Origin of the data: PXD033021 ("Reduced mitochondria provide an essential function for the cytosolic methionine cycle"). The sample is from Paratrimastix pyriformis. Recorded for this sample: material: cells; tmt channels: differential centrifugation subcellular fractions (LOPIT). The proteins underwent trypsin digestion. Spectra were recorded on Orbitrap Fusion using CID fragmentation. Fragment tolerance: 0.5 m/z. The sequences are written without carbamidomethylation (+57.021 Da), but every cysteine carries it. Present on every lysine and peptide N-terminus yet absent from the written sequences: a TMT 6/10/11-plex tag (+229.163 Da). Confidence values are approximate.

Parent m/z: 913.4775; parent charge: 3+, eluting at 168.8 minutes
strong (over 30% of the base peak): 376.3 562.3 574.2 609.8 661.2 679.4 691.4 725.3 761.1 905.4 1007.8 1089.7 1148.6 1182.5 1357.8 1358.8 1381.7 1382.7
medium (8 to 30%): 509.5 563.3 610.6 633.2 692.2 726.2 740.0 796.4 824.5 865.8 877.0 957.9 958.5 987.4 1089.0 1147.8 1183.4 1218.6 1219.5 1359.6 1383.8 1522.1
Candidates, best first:
- ACLSPFLEAYPLCYVYWK, 99%
Share of listed intensity explained: 80% | Protein's organism: Paratrimastix pyriformis | Residues the ladder does not order: A1-L3, P5-F6, L7-A9, L12-C13
Assignments:
376.3: y1
562.3: y2
563.3: y2 isotope
574.2: b3
609.8: b9^2+
661.2: b4
679.4: y8^2+
691.4: b10^2+
725.3: y3
726.2: y3 isotope
740.0: b11^2+
761.1: y9^2+
796.4: y10^2+ or b12^2+
824.5: y4
905.4: b6
957.9: b14^2+
987.4: y5
1007.8: b15^2+
1089.0: b16^2+
1147.8: b8 or y6
1182.5: b17^2+
1218.6: b9
1357.8: y8
1358.8: y8 isotope
1381.7: b10
1382.7: b10 isotope